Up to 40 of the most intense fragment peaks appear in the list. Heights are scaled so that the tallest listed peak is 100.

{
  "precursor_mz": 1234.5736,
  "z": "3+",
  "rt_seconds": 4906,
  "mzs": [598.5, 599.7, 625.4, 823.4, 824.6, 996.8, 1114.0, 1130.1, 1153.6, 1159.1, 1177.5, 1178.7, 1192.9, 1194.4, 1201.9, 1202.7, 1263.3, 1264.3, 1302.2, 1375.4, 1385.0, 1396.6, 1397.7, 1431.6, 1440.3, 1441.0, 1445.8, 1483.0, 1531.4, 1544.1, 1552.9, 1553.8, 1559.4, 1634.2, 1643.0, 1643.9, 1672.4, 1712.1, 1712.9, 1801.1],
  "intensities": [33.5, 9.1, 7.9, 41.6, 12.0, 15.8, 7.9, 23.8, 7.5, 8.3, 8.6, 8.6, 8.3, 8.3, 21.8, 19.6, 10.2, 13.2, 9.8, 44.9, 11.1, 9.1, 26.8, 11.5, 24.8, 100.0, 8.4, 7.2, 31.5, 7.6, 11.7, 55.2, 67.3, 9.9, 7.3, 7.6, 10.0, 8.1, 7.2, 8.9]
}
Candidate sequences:
- TGDSGPAGPP(ox)GPP(ox)GPPGP(ox)P(ox)GPPSGGYDFSFLPQPPQEK | doubtful
- TGDSGPAGPP(ox)GP(ox)PGPP(ox)GPP(ox)GPPSGGYDFSFLPQPPQEK | doubtful
Observed mass: 3700.699 Da
Fragment annotation, taking the likeliest candidate:
ion	m/z
y5	598.5
b8-H2O	625.4
y7	823.4
y7+i	824.6
y10-NH3	1153.6
b14	1177.5
b27(2+)	1192.9
y24(2+)	1263.3
y27(2+)	1396.6
b31(2+)	1440.3
b33(2+)	1552.9
y33(2+)	1643.0
y37(2+)	1801.1

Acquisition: The sample under study is from Mus musculus. Recorded for this sample: strain: C57BL/6J; material: soleus muscle; treatment: hindlimb unloading. Proteins were subjected to digestion with trypsin. Measurements were performed with LTQ Orbitrap Elite as the instrument. Fragment masses are of low resolution, good to about 0.5 m/z.